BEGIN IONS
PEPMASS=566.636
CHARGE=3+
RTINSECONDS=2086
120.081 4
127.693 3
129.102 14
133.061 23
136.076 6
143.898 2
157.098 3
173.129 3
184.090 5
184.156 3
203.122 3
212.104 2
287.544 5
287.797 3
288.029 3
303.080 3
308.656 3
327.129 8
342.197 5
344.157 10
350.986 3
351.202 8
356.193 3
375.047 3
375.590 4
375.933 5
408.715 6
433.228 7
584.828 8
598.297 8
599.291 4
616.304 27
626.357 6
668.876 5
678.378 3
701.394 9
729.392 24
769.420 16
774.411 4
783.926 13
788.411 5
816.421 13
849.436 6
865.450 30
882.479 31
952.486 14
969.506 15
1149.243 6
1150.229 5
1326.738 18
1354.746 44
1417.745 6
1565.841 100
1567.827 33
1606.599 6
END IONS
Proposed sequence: SSRTPSISPVRVSPNN - 0.90
Modified residues: none; Formula: C70H120N24O25; Theoretical neutral mass: 1696.8856 Da; Share of listed intensity explained: 64%; Cleavages seen: 6 of 15; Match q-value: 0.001; Taxon: Homo sapiens; Measured neutral mass: 1696.886 Da; Order taken from the database: S1-S6, P9-R11, V12-S13, P14-N15
Labelled peaks: y1 (133.06); internal-PN (212.10); b6^2+ (308.66); y3-17 (327.13); y3 (344.16); b7-18^2+ (356.19); b8^2+ (408.72); y8-17^2+ (433.23); b11^2+ (584.83); b6-18 (598.30); b6 (616.30); b13-18^2+ (668.88); a7 (701.39); b7 (729.39); b8 (816.42); y8-17 (865.45); y8 (882.48); y9-17 (952.49); y9 (969.51); b13 (1354.75); b15 (1565.84)

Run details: In terms of species, the sample is from Homo sapiens. Immunopeptidomics of patient-derived diffuse intrinsic pontine glioma (DIPG) cell lines to find HLA class I-presented peptide targets for immunotherapy. Four HLA-A*02:01-positive cell lines were lysed and HLA complexes captured sequentially, first with the anti-HLA-A2 antibody BB7.2, then with the pan class I antibody W6/32, giving one run per antibody per line. Cell pellets lysed in IGEPAL buffer; serial immunoaffinity capture (BB7.2 then W6/32); acid elution, 5 kDa filter, C18 desalting, iRT spike; nanoLC-MS/MS on Q Exactive Plus, DDA, HCD. Sample details: strain: SU-DIPG35; material: cultured cells; health: diffuse intrinsic pontine glioma; medium: tumor stem medium; extract: HLA-A2 peptide pull-down (BB7.2); method: Q Exactive Plus, nanoLC-MS/MS DDA. Undigested sample; no protease applied.